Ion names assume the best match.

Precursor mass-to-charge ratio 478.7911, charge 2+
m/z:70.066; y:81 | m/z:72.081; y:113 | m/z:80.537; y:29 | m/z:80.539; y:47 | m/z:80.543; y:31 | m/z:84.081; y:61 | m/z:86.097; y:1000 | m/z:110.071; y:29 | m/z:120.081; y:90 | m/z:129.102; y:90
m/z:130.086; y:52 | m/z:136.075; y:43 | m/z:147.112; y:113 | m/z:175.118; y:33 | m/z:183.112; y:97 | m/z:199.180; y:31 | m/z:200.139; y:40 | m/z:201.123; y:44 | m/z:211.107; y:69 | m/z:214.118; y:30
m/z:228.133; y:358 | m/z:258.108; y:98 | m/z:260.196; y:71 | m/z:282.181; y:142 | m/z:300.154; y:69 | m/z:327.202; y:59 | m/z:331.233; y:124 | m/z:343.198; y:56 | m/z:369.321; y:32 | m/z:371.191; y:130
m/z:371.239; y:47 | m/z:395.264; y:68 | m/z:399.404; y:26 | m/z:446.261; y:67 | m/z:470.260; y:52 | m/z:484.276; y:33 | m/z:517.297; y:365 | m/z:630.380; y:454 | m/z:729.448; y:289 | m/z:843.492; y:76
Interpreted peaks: 147.112: y1 +K, 260.196: y2 +L, 331.233: y3 +A, 446.261: y4 +D, 517.297: y5 +A, 630.380: y6 +L, 729.448: y7 +V, 843.492: y8 +N, 228.133: b2 +LN, 327.202: b3 +V, 129.102: y1-H2O, 130.086: y1-NH3, 211.107: b2-NH3, 200.139: a2, 214.118: internal-NV, 258.108: internal-ADA, 300.154: internal-LAD, 371.191: internal-LADA, 72.081: Imm-V, 84.081: Imm-K-NH3, 86.097: Imm-L/I
ID: LNVLADALK - 99%
Elemental formula: C43H77N11O13
Mass error: -2.7 ppm
Intensity explained: 79%
Source protein: Putative 30s ribosomal protein S8 (G4VGR1)
Position in protein: 4-12

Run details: Origin (species): Schistosoma mansoni. Sample conditions: material: esophageal fragment of adult worm; time: adult, 45 days after mouse infection. Protease used: trypsin. Data acquired on Q Exactive HF.